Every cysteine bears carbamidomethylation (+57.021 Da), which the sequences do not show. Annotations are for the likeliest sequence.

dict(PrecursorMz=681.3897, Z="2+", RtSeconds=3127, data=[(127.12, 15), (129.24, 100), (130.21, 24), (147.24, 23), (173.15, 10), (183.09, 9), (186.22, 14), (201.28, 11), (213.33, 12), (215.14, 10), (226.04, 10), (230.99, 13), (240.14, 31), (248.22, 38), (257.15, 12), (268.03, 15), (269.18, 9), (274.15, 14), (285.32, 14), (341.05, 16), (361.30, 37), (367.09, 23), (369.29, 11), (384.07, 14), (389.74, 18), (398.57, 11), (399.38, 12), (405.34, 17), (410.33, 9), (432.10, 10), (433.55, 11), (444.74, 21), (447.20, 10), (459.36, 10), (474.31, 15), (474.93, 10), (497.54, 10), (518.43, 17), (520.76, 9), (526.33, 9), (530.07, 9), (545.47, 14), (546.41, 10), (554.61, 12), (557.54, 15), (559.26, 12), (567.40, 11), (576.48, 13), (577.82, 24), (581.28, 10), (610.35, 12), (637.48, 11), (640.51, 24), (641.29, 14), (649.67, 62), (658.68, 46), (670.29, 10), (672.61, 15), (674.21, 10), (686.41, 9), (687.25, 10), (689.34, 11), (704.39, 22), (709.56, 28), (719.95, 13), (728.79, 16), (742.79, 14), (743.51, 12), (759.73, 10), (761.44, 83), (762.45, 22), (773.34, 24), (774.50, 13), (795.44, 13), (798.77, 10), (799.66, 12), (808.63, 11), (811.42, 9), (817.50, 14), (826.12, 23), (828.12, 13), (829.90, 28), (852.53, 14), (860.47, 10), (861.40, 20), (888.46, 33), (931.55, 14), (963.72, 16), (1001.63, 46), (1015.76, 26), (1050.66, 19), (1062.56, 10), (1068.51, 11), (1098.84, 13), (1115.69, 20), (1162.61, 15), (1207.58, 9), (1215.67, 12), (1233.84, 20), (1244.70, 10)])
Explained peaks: 147.24 is y1, 248.22 is y2, 361.30 is y3, 474.31 is y4, 545.47 is y5, 658.68 is y6, 1015.76 is y9, 1162.61 is y10, 1233.84 is y11, 704.39 is b6, 817.50 is b7, 888.46 is b8, 1001.63 is b9, 1215.67 is b11, 129.24 is y1-18, 183.09 is b2-17, 686.41 is b6-18, 672.61 is precursor-18^2+
Interpretation: KAM(ox)LEDIAILTK
How sure: 99%
PTMs: oxidation on M3 | Precursor error: +0.9 ppm | Explained intensity: 28% | Backbone bonds with an ion: 9 of 11 | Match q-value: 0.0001

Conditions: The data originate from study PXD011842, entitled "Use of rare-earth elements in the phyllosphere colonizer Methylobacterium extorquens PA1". Organism: Methylorubrum extorquens PA1. Sample details: strain: PA1; material: bacterial cells. The proteins were cleaved with trypsin. MS/MS on Orbitrap Fusion, fragmentation by HCD. MS2 resolution: low (0.5 m/z tolerance).